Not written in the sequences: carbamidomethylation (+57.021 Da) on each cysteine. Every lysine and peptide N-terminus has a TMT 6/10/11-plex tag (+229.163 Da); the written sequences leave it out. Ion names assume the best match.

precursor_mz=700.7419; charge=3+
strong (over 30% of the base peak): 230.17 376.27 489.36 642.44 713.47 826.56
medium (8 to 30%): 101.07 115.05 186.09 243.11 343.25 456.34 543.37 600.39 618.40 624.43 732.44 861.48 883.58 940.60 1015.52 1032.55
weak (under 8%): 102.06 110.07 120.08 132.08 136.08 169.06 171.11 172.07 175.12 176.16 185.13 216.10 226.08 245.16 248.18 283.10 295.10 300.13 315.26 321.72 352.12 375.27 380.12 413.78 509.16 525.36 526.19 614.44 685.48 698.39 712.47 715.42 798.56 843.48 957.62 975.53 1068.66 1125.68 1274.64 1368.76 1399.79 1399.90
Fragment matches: Q immonium (101.07) | E immonium (102.06) | internal GG (115.05) | internal VA (171.11) | internal GN (172.07) | internal AL (185.13) | internal GQ (186.09) | tag ion (230.17) | internal GGQ (243.11) | internal QGN (300.13) | a1 (315.26) | b1 (343.25) | y1 (376.27) | b2 (456.34) | y2 (489.36) | b3-H2O (525.36) | b3 (543.37) | y3-H2O (600.39) | a4 (614.44) | y3 (618.40) | b4-H2O (624.43) | b4 (642.44) | a5 (685.48) | b5 (713.47) | y4-NH3 (715.42) | y4 (732.44) | a6 (798.56) | b6 (826.56) | y5-H2O (843.48) | y5 (861.48) | b7 (883.58) | b8 (940.60) | y6 (975.53) | y7-NH3 (1015.52) | y7 (1032.55) | b9 (1068.66) | b10 (1125.68) | y10 (1274.64) | b12 (1368.76)
Best hit: LISVALGGQGNENELK (near certain)
Matched intensity: 87%
Bond coverage: 15 of 15
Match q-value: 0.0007
Precursor neutral mass: 2099.204 Da
Residues whose order the peaks leave open: none

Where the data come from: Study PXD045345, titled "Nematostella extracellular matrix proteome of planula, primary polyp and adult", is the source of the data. Organism: Nematostella vectensis. Sample conditions: material: decellularized mesoglea (extracellular matrix). Proteins were cut into peptides with trypsin. Note that the instrument was Q Exactive.